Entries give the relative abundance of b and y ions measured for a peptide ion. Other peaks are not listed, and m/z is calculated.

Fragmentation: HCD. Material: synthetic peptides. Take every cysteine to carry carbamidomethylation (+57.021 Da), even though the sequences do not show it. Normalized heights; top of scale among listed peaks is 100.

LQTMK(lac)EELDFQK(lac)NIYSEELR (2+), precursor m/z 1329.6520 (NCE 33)
1. 175.119; 100 [y1]
2. 242.150; 69 [b2]
3. 288.203; 47 [y2]
4. 343.198; 69 [b3]
5. 796.384; 55 [y6]

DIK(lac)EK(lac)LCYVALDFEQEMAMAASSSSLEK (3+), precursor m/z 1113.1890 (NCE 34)
1. 147.113; 22 [y1]
2. 229.118; 24 [b2]
3. 276.155; 26 [y2]
4. 389.239; 15 [y3]
5. 429.234; 71 [b3]
6. 476.271; 25 [y4]
7. 558.277; 37 [b4]
8. 563.304; 30 [y5]
9. 650.336; 37 [y6]
10. 737.368; 100 [y7]
11. 758.393; 44 [b5]
12. 808.405; 82 [y8]
13. 871.477; 23 [b6]
14. 879.442; 72 [y9]

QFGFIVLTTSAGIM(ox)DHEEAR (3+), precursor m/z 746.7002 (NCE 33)
1. 175.119; 55 [y1]
2. 246.156; 62 [y2]
3. 276.134; 35 [b2]
4. 321.154; 13 [y5++]
5. 333.156; 43 [b3]
6. 375.199; 23 [y3]
7. 452.185; 22 [y7++]
8. 480.224; 16 [b4]
9. 504.241; 25 [y4]
10. 508.727; 6 [y8++]
11. 537.238; 30 [y9++]
12. 572.756; 29 [y10++]
13. 593.308; 6 [b5]
14. 616.272; 41 [y11++]
15. 641.300; 100 [y5]
16. 666.796; 41 [y12++]
17. 692.377; 8 [b6]
18. 717.320; 59 [y13++]
19. 756.327; 39 [y6]
20. 773.862; 38 [y14++]
21. 823.396; 28 [y15++]
22. 903.362; 55 [y7]
23. 1016.447; 17 [y8]
24. 1073.468; 84 [y9]
25. 1144.505; 46 [y10]
26. 1231.537; 54 [y11]
27. 1332.585; 42 [y12]
28. 1433.633; 38 [y13]
29. 1546.717; 11 [y14]

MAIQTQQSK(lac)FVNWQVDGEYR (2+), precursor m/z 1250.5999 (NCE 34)
1. 175.119; 42 [y1]
2. 203.085; 50 [b2]
3. 316.169; 16 [b3]
4. 338.182; 24 [y2]
5. 524.246; 100 [y4]
6. 639.273; 36 [y5]
7. 738.342; 23 [y6]
8. 866.400; 17 [y7]
9. 1166.522; 39 [y9]
10. 1265.591; 31 [y10]
11. 1412.659; 29 [y11]
12. 1699.807; 15 [y13]